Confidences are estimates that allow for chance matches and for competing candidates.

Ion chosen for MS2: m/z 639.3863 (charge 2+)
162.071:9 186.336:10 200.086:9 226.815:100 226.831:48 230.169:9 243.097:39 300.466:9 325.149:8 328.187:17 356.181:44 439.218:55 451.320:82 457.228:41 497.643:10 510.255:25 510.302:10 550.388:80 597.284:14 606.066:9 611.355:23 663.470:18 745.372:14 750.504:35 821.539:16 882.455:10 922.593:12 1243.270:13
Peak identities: {"y1+ +K(+304.21)": 451.320, "y2+ +V": 550.388, "y3+ +L": 663.470, "y4+ +S": 750.504, "y5+ +A": 821.539, "y6+ +T": 922.593, "b2+ +(+42.01)-AE": 243.097, "b3+ +I": 356.181, "b4+ +T": 457.228, "b4-H2O+": 439.218, "b5-H2O+": 510.255, "b6-H2O+": 597.284, "a3+": 328.187}
Likeliest peptide: (+42.01)-AEITASLVK(+304.21)
Match confidence: 99%
Modifications: acetylation on the N-terminus and a TMTpro tag on K9
Mass error: +1.4 ppm
Backbone bonds with an ion: 7 of 8
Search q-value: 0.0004
Precursor neutral mass: 1276.758 Da

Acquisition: Proteins were digested with trypsin. Analysis was carried out on Orbitrap Fusion Lumos.